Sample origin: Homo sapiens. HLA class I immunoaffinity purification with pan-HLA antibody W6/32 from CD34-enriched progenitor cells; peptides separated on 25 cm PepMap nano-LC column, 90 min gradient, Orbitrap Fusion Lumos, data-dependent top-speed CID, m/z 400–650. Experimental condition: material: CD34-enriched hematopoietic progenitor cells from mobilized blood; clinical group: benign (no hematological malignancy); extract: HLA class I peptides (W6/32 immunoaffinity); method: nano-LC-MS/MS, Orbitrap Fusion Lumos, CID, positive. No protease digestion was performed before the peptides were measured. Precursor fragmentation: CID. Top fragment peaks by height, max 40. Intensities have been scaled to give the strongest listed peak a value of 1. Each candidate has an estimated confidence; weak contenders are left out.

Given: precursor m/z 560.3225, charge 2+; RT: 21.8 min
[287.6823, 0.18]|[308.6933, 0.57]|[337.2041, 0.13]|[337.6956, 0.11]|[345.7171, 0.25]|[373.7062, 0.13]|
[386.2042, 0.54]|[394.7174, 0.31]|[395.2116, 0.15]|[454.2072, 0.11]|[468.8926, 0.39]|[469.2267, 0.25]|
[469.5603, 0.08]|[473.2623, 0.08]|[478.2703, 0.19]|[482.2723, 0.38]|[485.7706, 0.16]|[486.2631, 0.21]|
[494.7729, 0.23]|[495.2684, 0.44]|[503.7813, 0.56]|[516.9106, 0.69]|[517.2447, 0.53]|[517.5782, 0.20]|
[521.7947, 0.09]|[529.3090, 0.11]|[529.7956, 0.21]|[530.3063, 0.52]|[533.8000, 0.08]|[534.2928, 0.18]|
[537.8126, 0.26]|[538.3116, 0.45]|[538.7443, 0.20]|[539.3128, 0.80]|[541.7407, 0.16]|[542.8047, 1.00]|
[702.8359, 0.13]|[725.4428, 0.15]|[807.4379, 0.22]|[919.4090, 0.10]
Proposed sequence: RRFRGDVTL, 99%
Mods: none; Molecular formula: C48H82N18O13; Monoisotopic mass: 1118.6309 Da; Bond coverage: 6 of 8; Protein match: E3 ubiquitin-protein ligase TRIM11 (TRIM11, Q96F44); Protein positions: 283-291
Explained peaks: 308.6933 -> b4++; 337.2041 -> b5++; 386.2042 -> b6-NH3++; 394.7174 -> b6++; 473.2623 -> y8-H2O++; 482.2723 -> y8++; 485.7706 -> b8-H2O++; 494.7729 -> b8++; 807.4379 -> y7